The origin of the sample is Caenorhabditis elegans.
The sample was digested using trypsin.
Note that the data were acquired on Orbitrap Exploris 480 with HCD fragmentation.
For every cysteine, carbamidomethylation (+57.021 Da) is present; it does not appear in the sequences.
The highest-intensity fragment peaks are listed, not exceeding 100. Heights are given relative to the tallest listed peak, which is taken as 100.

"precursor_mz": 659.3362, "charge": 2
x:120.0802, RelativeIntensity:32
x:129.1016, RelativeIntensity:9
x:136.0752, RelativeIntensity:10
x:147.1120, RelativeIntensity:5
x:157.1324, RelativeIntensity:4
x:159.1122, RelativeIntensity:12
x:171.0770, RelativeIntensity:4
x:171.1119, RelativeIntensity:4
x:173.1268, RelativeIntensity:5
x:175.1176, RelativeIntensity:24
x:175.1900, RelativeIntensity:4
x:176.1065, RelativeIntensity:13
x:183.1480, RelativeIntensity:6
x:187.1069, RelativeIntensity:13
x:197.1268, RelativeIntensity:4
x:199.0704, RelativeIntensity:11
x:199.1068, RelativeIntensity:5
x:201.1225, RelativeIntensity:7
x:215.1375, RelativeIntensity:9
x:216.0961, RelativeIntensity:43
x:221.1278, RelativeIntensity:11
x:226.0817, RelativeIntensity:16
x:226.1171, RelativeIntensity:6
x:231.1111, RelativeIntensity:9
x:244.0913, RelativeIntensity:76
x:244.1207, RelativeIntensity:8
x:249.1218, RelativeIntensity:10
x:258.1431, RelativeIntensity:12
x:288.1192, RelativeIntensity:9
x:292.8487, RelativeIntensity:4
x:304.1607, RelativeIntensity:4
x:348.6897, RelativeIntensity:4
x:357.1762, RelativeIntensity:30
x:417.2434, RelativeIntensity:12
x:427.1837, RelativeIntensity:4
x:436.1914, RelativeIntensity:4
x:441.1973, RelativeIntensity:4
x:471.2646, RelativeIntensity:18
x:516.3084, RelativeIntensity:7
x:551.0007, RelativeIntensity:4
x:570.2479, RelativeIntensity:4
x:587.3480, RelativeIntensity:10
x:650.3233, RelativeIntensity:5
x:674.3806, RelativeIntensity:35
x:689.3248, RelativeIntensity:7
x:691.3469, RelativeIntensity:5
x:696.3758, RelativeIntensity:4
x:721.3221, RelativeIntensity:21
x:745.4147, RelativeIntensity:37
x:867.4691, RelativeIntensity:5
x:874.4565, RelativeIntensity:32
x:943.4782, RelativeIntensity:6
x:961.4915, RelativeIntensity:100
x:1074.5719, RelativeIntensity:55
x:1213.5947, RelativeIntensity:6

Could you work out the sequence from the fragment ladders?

The neutral mass of the precursor (m/z 659.3362, 2+) is 1316.658 Da.

The y series is read from the C-terminus and starts from water plus a proton (19.018):
y1 175.1176: +156.0998 = R
y2 304.1607: +129.0431 = E
y3 417.2434: +113.0827 = L/I
y4 516.3084: +99.0650 = V
y5 587.3480: +71.0396 = A
y6 674.3806: +87.0326 = S
y7 745.4147: +71.0341 = A
y8 874.4565: +129.0418 = E
y9 961.4915: +87.0350 = S
y10 1074.5719: +113.0804 = L/I
How far from the last y ion to MH+? 243.09 = a gap that could be D + Q, or E + N, or G + W

b series read N-terminus first; origin at a proton (1.007):
b2 244.0913: +243.0840 = a gap that could be D + Q, or E + N, or G + W
b3 357.1762: +113.0849 = L/I

Partial sequence: [243.0840 Da]LSEASAVLER. L stands for leucine or isoleucine, which have the same mass.

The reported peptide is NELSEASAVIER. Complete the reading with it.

The gap of 243.0840 is NE, calculated 243.086.
Calculated mass 1316.657 Da; observed 1316.658 Da.

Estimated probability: 0.99
Annotated peaks: 171.1119 = int. AV; 173.1268 = int. LS-CO; 175.1176 = y1; 201.1225 = int. LS; 216.0961 = a2; 226.0817 = b2-H2O; 244.0913 = b2; 258.1431 = int. SAV; 288.1192 = int. SEA; 304.1607 = y2; 357.1762 = b3; 417.2434 = y3; 427.1837 = b4-NH3; 516.3084 = y4; 587.3480 = y5; 650.3233 = prec-H2O^2; 674.3806 = y6; 745.4147 = y7; 874.4565 = y8; 943.4782 = y9-H2O; 961.4915 = y9; 1074.5719 = y10